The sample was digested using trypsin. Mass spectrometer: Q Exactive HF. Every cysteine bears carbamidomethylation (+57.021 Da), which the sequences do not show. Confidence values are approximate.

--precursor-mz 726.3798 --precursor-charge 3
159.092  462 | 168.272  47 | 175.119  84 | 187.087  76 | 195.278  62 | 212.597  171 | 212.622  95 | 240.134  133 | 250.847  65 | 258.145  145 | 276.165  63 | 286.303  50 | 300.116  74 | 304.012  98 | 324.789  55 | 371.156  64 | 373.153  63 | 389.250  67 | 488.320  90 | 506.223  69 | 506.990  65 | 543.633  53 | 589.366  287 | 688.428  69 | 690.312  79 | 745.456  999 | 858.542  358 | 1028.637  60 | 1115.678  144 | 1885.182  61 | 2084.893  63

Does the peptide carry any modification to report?
Yes, as follows: acetylation on K12.

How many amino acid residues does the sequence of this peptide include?
A total of 20 residues.

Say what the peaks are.
* 175.12 = y1
* 276.17 = y2
* 389.25 = y3
* 488.32 = y4
* 589.37 = y5
* 688.43 = y6
* 745.46 = y7
* 858.54 = y8
* 1028.64 = y9
* 1115.68 = y10
* 373.15 = b3
* 240.13 = internal-SK(+42.01)-H2O
* 258.15 = internal-SK(+42.01)
* 300.12 = internal-PDS
* 371.16 = internal-PDSA
* 159.09 = imm(W)

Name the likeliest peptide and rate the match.
EGWPDSAYGVSK(+42.01)LGVTVLTR
Confidence in the match: near certain
Other possibilities: none

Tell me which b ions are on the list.
b3.

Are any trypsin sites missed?
There are none.

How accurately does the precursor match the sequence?
Expected m/z 726.3794; deviation +0.5 ppm.